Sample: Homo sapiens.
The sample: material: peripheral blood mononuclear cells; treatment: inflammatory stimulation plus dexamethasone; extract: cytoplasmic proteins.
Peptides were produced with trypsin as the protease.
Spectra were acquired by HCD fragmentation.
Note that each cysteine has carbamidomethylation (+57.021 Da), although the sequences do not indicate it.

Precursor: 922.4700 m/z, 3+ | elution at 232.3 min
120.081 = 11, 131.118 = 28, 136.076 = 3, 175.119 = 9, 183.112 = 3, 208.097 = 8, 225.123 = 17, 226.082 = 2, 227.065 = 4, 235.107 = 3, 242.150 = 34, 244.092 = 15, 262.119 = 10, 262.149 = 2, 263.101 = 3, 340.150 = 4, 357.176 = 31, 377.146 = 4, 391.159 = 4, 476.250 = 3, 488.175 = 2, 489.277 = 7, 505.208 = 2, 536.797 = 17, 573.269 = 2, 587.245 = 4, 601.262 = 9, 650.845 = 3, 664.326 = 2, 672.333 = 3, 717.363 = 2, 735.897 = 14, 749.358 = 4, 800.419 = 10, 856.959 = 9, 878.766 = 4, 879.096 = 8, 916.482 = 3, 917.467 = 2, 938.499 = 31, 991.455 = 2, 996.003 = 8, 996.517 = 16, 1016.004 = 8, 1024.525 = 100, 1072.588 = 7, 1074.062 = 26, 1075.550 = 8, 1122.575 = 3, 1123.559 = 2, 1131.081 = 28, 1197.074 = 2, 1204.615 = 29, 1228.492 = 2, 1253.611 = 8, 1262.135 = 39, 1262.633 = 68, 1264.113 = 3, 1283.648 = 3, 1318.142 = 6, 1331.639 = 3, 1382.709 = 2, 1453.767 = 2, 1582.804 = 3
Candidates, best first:
- LQDFNVGDYIEAVLDRNLAENISR at M+1 - 0.90
PTMs: none
Molecular formula: C120H190N34O41
Calculated mass: 2763.3828 Da
Intensity explained: 78%
From protein: Glycogen phosphorylase, brain form (PYGB, P11216)
Position in protein: 255-278
Organism: Homo sapiens
Order not fixed by the main ion series: L1-Q2, N5-V6, A12-V13, L14-D15, N17-E20, N21-I22
Interpreted peaks:
120.081 = 11 imm. F, 131.118 = 28 n/a, 136.076 = 3 imm. Y, 175.119 = 9 y1, 183.112 = 3 n/a, 208.097 = 8 n/a, 225.123 = 17 b2-NH3, 226.082 = 2 n/a, 227.065 = 4 n/a, 235.107 = 3 int. DF-CO, 242.150 = 34 b2, 244.092 = 15 int. QD, 262.119 = 10 int. FN, 262.149 = 2 y2, 263.101 = 3 int. DF, 340.150 = 4 b3-NH3, 357.176 = 31 b3, 377.146 = 4 int. DFN, 391.159 = 4 int. QDF, 476.250 = 3 n/a, 488.175 = 2 n/a, 489.277 = 7 y4, 505.208 = 2 n/a, 536.797 = 17 y9²⁺, 573.269 = 2 n/a, 587.245 = 4 n/a, 601.262 = 9 b5-NH3, 650.845 = 3 y11²⁺, 664.326 = 2 n/a, 672.333 = 3 y6-NH3, 717.363 = 2 b6, 735.897 = 14 y13²⁺, 749.358 = 4 n/a, 800.419 = 10 y14²⁺, 856.959 = 9 y15²⁺, 878.766 = 4 n/a, 879.096 = 8 n/a, 916.482 = 3 y8, 917.467 = 2 n/a, 938.499 = 31 y16²⁺, 991.455 = 2 n/a, 996.003 = 8 y17²⁺, 996.517 = 16 n/a, 1016.004 = 8 y18-NH3²⁺, 1024.525 = 100 y18²⁺, 1072.588 = 7 y9, 1074.062 = 26 n/a, 1075.550 = 8 n/a, 1122.575 = 3 y20-NH3²⁺, 1123.559 = 2 n/a, 1131.081 = 28 y20²⁺, 1197.074 = 2 n/a, 1204.615 = 29 y21²⁺, 1228.492 = 2 n/a, 1253.611 = 8 y22-NH3²⁺, 1262.135 = 39 y22²⁺, 1262.633 = 68 y22²⁺ M+1, 1264.113 = 3 n/a, 1283.648 = 3 n/a, 1318.142 = 6 n/a, 1331.639 = 3 n/a, 1382.709 = 2 n/a, 1453.767 = 2 y13-NH3, 1582.804 = 3 y14-NH3